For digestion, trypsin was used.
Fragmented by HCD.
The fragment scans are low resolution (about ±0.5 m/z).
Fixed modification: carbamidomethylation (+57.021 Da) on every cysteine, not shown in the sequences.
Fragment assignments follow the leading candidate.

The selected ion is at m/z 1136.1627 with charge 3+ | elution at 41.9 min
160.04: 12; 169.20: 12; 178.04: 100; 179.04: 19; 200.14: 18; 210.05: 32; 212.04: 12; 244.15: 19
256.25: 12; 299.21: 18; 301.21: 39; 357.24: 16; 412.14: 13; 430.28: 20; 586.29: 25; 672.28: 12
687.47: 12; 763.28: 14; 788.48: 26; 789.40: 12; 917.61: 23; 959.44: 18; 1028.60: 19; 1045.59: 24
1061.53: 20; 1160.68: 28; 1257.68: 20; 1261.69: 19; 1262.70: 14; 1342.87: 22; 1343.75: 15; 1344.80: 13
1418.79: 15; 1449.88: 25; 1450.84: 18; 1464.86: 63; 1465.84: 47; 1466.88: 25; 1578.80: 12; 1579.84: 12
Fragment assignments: 200.14 -> b2, 244.15 -> y2, 299.21 -> b3, 301.21 -> y3, 412.14 -> y4-H2O, 430.28 -> y4, 586.29 -> y6, 687.47 -> y7, 788.48 -> y8, 789.40 -> y8 isotope, 917.61 -> y9, 1028.60 -> y10-NH3, 1045.59 -> y10, 1061.53 -> b9, 1160.68 -> y11, 1257.68 -> b11, 1261.69 -> y12, 1262.70 -> y12 isotope, 1449.88 -> y14, 1450.84 -> y14 isotope, 1578.80 -> y15, 1579.84 -> y15 isotope
Putative peptide: AKVPTDECCPVCPEGQESTTDQETTGVEGPK
Estimated confidence: 0.99
Also possible: none in contention
Modifications: only the fixed ones; Elemental formula: C137H220N38O57S3; Mass error: +0.5 ppm; Explained intensity: 49%; Bonds covered: 16 of 30; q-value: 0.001; Neutral mass: 3405.466 Da; Stretches of unproven order: A1-K2, P4-C9, P10-V11, C12-Q16, S18-T19, G26-V27, P30-K31